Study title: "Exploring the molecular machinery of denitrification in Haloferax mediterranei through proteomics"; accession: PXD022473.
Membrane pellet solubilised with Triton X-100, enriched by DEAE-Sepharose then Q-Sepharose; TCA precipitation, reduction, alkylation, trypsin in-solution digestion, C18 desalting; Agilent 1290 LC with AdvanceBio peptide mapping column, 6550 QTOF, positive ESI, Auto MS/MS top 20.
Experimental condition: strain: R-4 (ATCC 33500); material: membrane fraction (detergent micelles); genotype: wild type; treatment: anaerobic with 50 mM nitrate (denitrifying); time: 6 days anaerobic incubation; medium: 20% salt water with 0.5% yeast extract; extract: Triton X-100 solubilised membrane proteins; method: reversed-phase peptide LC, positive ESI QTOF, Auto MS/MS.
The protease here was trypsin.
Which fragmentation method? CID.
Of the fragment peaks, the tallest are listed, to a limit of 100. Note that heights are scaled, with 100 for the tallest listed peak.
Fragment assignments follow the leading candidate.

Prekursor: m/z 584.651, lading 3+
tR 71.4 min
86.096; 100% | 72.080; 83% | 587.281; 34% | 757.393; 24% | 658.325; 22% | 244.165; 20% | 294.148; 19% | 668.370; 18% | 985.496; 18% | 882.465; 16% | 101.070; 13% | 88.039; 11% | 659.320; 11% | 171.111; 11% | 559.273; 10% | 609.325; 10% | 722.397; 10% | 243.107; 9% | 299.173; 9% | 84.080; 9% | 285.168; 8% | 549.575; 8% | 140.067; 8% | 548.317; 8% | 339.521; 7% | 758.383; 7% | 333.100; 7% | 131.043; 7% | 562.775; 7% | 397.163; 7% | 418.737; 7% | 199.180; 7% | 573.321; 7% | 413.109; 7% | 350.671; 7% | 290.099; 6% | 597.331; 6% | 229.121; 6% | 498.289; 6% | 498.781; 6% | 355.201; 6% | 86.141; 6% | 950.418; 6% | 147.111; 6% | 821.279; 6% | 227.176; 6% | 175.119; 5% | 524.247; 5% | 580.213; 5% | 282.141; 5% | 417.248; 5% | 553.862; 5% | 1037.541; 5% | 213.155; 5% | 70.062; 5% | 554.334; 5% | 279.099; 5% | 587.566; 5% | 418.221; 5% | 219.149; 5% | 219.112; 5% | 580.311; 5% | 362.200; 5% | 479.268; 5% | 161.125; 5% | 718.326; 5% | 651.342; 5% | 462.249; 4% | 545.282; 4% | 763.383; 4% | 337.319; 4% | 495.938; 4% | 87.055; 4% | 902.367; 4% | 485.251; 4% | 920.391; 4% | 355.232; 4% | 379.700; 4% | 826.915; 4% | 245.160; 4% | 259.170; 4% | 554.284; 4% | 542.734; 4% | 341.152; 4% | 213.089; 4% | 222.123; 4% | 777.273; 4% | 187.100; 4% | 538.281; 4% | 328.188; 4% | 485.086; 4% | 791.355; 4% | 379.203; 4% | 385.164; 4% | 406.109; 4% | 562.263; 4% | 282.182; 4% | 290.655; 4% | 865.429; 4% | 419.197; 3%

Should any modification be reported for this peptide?
The answer is no.

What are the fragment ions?
86.10 immonium L/I | 72.08 immonium V | 587.28 y5 | 757.39 y7 | 658.33 y6 | 244.17 y2 | 294.15 y5++ | 668.37 b6 | 985.50 y9 | 882.47 b8 | 101.07 immonium Q | 88.04 immonium D | 171.11 int. AV | 243.11 int. QN | 84.08 immonium K-NH3 | 199.18 a2 | 597.33 b5 | 147.11 y1 | 227.18 b2 | 580.31 b5-NH3 | 651.34 b6-NH3 | 763.38 y14++ | 87.06 immonium N | 355.23 b3 | 328.19 int. VDI | 379.20 y7++ | 865.43 b8-NH3

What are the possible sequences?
{"LIQNQAVDIVAPDMPK": 0.99}

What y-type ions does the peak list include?
y1, y2, y5, y6, y7, y9 and y14.